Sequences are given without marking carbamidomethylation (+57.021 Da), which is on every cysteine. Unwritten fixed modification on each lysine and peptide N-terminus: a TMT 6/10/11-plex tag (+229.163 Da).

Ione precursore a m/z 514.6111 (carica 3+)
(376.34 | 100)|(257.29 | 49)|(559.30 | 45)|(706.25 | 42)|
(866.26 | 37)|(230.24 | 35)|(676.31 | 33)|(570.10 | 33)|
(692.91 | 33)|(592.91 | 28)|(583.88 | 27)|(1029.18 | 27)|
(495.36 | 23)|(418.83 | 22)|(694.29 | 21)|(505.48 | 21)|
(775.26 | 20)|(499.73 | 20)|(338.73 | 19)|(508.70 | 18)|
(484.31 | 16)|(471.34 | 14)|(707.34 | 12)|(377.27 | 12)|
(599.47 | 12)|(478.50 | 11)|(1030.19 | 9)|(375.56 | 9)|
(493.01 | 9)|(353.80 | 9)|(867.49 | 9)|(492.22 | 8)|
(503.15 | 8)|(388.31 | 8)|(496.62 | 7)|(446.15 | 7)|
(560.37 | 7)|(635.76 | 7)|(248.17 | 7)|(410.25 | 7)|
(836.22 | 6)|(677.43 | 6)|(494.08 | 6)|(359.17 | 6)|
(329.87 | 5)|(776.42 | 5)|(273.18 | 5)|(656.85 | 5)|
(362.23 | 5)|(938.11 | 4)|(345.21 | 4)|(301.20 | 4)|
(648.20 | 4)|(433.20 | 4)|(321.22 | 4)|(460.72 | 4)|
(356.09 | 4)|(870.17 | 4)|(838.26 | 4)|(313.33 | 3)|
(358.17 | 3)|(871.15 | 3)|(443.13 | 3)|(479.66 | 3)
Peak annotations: 257.29 y2^2 | 338.73 y3^2 | 353.80 b4^2 | 358.17 y1-H2O | 359.17 y1-NH3 | 376.34 y1 | 377.27 y1 M+1 | 418.83 y4^2 | 446.15 b2 | 492.22 y5^2 | 495.36 y2-H2O | 508.70 precursor-H2O^3 | 559.30 b3 | 560.37 b3 M+1 | 583.88 b7^2 | 599.47 y7^2 | 676.31 y3 | 677.43 y3 M+1 | 706.25 b4 | 707.34 b4 M+1 | 836.22 y4 | 866.26 b5
Candidate: DTLFCYHK
How sure: 99%
Mods: only the fixed ones; Molecular formula: C65[13C]8H110N14[15N]2O18S; Explained intensity: 53%; Bonds covered: 7 of 7; Measured neutral mass: 1540.811 Da

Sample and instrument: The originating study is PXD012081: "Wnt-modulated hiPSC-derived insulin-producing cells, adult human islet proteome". Biological source: Homo sapiens. Sample conditions: run type: fraction series; material: hiPSC-derived pancreatic endocrine cells and adult pancreatic islets (mixed in TMT pool); extract: basic pH reversed-phase peptide fraction. Enzyme: trypsin. For these measurements the instrument was Orbitrap Fusion and fragmentation was done by CID. Low-resolution MS/MS; allow 0.5 m/z on fragment masses.